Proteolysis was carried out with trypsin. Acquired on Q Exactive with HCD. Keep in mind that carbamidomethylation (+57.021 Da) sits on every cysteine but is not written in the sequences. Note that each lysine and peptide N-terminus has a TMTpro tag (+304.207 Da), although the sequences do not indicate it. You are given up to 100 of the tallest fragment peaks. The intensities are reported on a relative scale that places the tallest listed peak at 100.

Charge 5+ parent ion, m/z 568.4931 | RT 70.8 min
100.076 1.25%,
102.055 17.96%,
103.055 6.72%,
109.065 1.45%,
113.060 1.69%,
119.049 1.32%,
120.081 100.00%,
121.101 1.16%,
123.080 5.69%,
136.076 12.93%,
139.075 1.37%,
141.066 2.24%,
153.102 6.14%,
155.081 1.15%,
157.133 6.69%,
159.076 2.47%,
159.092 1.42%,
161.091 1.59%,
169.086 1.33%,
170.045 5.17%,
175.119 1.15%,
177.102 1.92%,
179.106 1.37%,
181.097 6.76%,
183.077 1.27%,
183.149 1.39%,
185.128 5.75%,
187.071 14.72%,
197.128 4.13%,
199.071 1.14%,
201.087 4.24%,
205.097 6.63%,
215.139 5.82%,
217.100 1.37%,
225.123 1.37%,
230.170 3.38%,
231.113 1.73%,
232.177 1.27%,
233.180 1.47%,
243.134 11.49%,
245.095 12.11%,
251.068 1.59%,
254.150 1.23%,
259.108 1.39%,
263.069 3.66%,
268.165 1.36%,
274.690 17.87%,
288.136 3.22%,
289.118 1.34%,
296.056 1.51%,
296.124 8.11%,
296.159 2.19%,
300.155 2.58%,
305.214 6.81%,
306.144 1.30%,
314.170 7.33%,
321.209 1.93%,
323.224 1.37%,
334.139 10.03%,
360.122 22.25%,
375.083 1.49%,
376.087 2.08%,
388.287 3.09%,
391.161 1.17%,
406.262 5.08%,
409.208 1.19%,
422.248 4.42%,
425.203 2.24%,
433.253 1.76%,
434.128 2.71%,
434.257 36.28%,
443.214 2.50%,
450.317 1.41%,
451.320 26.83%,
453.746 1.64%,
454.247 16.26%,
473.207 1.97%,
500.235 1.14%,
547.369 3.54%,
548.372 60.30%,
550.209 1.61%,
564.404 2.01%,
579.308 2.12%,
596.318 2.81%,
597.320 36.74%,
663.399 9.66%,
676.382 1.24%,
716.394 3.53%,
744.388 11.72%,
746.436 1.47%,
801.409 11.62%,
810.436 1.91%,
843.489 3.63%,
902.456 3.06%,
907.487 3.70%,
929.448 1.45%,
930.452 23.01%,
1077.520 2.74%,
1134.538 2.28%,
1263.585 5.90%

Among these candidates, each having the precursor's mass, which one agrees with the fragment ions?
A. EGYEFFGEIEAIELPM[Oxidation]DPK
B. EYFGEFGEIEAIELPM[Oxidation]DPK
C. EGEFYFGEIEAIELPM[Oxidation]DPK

Choice B (EYFGEFGEIEAIELPM[Oxidation]DPK).

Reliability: 99%
Fragment annotation: immonium F at 120.08 | y2+ at 548.37 | b2+ at 597.32 | b1+ at 434.26 | y1+ at 451.32 | b5+ at 930.45 | PM[Oxidation]D internal at 360.12 | immonium E at 102.06 | y2++ at 274.69 | y5++ at 454.25 | GE internal at 187.07 | immonium Y at 136.08 | PM[Oxidation] internal at 245.10 | b3+ at 744.39 | b4+ at 801.41 | EI internal at 243.13 | FGE internal at 334.14 | y3+ at 663.40 | IEA internal at 314.17 | cleaved tag at 305.21 | AI-CO internal at 157.13 | FG internal at 205.10 | b8+ at 1263.59 | EI-CO internal at 215.14 | AI internal at 185.13 | a1+ at 406.26 | y5-CH4SO++ at 422.25 | EA internal at 201.09 | y5+ at 907.49 | M[Oxidation]D internal at 263.07 | y5-CH4SO+ at 843.49 | a3+ at 716.39 | a5+ at 902.46 | b6+ at 1077.52 | GEI internal at 300.16 | EIEA internal at 443.21 | GE-CO internal at 159.08 | b7+ at 1134.54 | IEA-H2O internal at 296.16 | b2-H2O+ at 579.31 | LPM[Oxidation]D internal at 473.21 | FG-CO internal at 177.10 | y4+ at 810.44 | y4-CH4SO+ at 746.44 | PM[Oxidation]-CO internal at 217.10 | EI-H2O internal at 225.12 | EA-H2O internal at 183.08 | GEFG internal at 391.16